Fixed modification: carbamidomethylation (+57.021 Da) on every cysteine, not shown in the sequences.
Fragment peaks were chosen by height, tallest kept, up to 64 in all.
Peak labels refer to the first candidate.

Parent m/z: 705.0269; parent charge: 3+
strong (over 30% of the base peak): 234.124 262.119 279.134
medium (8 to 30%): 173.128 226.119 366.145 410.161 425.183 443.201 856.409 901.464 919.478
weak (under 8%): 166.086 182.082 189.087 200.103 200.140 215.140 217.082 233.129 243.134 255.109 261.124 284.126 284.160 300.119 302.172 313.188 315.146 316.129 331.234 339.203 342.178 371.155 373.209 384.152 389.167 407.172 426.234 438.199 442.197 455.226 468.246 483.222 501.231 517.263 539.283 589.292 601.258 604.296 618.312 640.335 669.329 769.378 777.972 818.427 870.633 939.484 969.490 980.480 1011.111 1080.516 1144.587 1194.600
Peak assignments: y1 = 166.086 | y4 = 468.246 | y5 = 539.283 | y6 = 640.335 | y7 = 769.378 | y8 = 856.409 | y9 = 969.490 | y11 = 1194.600 | b6 = 618.312 | b8 = 818.427 | b9 = 919.478 | b11 = 1144.587 | y10-NH3 = 1080.516 | y11-NH3^2 = 589.292 | b5-H2O = 501.231 | b9-H2O = 901.464
ID: SKSSEVSITPQISETAKSSF - high, 99%
Theoretical neutral mass: 2112.0586 Da
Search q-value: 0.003
Organism: Caenorhabditis elegans
Precursor neutral mass: 2112.059 Da
Peptide ends: one end was not made by the enzyme
Residues the ladder does not order: S1-V6, S7-I8, P10-Q11, K17-S19

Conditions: The origin of the sample is Caenorhabditis elegans. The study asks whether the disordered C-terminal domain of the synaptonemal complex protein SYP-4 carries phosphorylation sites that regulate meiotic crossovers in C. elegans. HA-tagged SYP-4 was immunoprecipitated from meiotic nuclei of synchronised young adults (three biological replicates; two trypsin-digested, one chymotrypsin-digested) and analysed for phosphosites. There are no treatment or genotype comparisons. Recorded for this sample: strain: syp-4::ha(ie29); gfp::cosa-1(meIs8); genotype: HA-tagged SYP-4, GFP-tagged COSA-1; material: meiotic nuclei from germline; time: young adult (48 hours after L1); medium: peptone-enriched nematode growth medium with E. coli OP50; treatment: bait: anti-HA antibody (SYP-4::HA); extract: anti-HA immunoprecipitation, in-gel digestion. The peptides come from proteins digested with chymotrypsin.